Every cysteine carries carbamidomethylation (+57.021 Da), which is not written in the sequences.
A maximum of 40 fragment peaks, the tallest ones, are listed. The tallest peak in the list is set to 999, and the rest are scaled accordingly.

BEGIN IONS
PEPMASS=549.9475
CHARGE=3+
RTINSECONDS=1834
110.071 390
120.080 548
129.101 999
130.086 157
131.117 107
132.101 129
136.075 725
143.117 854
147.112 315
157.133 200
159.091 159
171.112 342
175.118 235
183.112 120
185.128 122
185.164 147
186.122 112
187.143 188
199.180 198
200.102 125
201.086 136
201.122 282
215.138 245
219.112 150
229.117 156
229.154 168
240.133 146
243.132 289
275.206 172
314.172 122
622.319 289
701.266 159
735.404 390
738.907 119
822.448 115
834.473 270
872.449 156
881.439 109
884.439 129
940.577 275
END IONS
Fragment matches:
- y1, 147.112
- y2, 275.206
- y5, 622.319
- y6, 735.404
- y7, 834.473
- b2, 229.117
- b6, 701.266
- y1-H2O, 129.101
- y1-NH3, 130.086
- a2, 201.122
Top candidate: IDEDNNLVISMEKK
Reliability: very high
Could also be: none
PTMs: none
Monoisotopic mass: 1646.8185 Da
Share of listed intensity explained: 32%
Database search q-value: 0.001
Observed mass: 1646.821 Da
Residues the ladder does not order: I1-D2, E3-N6, S10-E12

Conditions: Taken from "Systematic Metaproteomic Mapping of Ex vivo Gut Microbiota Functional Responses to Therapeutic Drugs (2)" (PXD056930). Sample details: organism: human gut metagenome; material: feces (ex vivo cultured gut microbiota). Proteolysis: trypsin. Spectra from Orbitrap Exploris 480, fragmentation method HCD.